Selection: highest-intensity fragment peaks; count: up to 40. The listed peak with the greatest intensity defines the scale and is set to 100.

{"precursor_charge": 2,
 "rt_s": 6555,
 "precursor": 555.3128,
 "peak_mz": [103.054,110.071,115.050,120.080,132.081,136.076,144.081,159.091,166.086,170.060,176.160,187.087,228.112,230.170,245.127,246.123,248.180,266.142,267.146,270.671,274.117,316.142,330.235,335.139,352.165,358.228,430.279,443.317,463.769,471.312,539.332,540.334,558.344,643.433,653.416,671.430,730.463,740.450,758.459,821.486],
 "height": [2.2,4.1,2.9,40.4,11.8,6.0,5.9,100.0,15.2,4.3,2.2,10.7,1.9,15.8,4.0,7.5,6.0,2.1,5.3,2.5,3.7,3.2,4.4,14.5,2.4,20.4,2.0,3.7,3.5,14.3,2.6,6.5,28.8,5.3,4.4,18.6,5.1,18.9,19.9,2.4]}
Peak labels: y1 +F 166.09, y2 +W 352.17, b1 +(+229.16)-Q 358.23, b2 +I 471.31, b3 +S 558.34, b4 +L 671.43, b5 +S 758.46, b3-H2O 540.33, b4-H2O 653.42, b5-H2O 740.45, a1 330.24, a2 443.32, a4 643.43, a5 730.46, internal SW-CO 246.12, internal SW 274.12, immonium F 120.08, immonium W 159.09, intact tag 230.17
Best candidate: (+229.16)-QISLSWF
Confidence in the match: very high
Modified residues: a TMT 6/10/11-plex tag on the N-terminus | Chemical formula: C51[13C]4H81N10[15N]O13 | Calculated mass: 1108.6120 Da | Explained intensity: 77% | Cleavages seen: 6 of 6 | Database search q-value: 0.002 | Order taken from the database: none

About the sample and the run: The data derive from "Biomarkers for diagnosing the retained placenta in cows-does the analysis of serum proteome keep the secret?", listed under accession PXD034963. The sample was sourced from Bos taurus. Serum proteins (35 µg) reduced with DTT, alkylated with iodoacetamide, acetone-precipitated, trypsin-digested, TMT sixplex labelled with pooled internal standard; nanoLC on C18 50 cm column, 120 min gradient, Q Exactive DDA. Experimental condition: material: serum; time: 12-24 h after calving; mixed groups: retained placenta and physiologic puerperium samples plus pooled internal standard. The protease here was trypsin. MS/MS acquired on Q Exactive.